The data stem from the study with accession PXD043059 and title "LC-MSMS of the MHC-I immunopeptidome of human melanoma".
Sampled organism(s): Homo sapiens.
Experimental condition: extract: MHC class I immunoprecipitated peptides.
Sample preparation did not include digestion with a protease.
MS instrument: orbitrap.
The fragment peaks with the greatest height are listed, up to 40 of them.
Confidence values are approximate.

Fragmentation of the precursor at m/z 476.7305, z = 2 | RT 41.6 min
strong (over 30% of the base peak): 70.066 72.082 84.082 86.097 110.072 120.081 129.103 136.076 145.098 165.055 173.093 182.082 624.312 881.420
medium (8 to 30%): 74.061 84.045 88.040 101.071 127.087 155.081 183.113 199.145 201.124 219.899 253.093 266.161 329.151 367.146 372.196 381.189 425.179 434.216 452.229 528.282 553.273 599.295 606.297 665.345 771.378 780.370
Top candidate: ATDHKAFY
Probability: 99%
Alternatives: n/a
Mass error: +1.5 ppm
Explained intensity: 66%
Backbone bonds with an ion: 7 of 7
Protein match: Rho guanine nucleotide exchange factor 1 (ARHGEF1, Q92888)
Species: Homo sapiens
Measured neutral mass: 951.446 Da
Order taken from the database: none
Fragment annotation: 182.082 is y1, 329.151 is y2, 528.282 is y4, 665.345 is y5, 780.370 is y6, 881.420 is y7, 173.093 is b2, 425.179 is b4, 553.273 is b5, 624.312 is b6, 771.378 is b7, 155.081 is b2-H2O, 606.297 is b6-H2O, 145.098 is a2, 253.093 is internal DH, 266.161 is internal HK, 381.189 is internal DHK, 452.229 is internal DHKA, 74.061 is imm. T, 84.082 is imm. K-NH3, 88.040 is imm. D, 110.072 is imm. H, 120.081 is imm. F, 136.076 is imm. Y